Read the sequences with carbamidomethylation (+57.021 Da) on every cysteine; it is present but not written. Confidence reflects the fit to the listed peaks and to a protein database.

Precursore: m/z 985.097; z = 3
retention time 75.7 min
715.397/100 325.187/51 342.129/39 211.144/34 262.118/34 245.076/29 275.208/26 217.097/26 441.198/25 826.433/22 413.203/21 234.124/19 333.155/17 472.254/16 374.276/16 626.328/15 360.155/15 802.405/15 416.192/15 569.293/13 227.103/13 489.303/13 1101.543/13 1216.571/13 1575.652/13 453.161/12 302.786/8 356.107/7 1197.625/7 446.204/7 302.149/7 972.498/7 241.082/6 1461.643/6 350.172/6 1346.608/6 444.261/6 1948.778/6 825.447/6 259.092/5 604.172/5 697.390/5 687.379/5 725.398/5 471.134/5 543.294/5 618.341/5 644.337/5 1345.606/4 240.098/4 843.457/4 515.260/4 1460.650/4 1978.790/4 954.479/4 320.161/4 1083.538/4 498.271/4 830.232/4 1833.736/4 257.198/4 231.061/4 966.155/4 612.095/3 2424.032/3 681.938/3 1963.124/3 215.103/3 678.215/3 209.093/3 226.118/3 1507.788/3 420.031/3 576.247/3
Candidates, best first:
  FDPINFATVDEEDDEDEEQPEDVKK - 0.99
Modifications: none
Chemical formula: C126H185N29O53
Explained intensity: 57%
Cleavages seen: 15 of 24
Species: Saccharomyces cerevisiae
Observed mass: 2952.269 Da
Ion assignments: 257.198: y2-H2O; 275.208: y2; 302.149: FAT-H2O internal; 320.161: FAT internal; 325.187: PIN internal; 333.155: NFA internal; 342.129: PED internal; 360.155: b3; 374.276: y3; 441.198: PEDV internal; 472.254: PINF internal; 489.303: y4; 543.294: PINFA internal; 569.293: PEDVK internal; 618.341: y5; 644.337: PINFAT internal; 697.390: y6-H2O; 715.397: y6; 825.447: y7-H2O; 826.433: y7-NH3; 843.457: y7; 954.479: y8-H2O; 972.498: y8; 1083.538: y9-H2O; 1101.543: y9; 1216.571: y10; 1345.606: y11; 1346.608: y11 isotope; 1460.650: y12; 1461.643: y12 isotope; 1575.652: y13; 1833.736: y15; 1948.778: y16

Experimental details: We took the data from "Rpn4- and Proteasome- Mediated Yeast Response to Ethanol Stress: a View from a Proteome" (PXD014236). This one is from Saccharomyces cerevisiae. Recorded for this sample: medium: YPD. Digestion was done with trypsin. The instrument used was Q Exactive HF.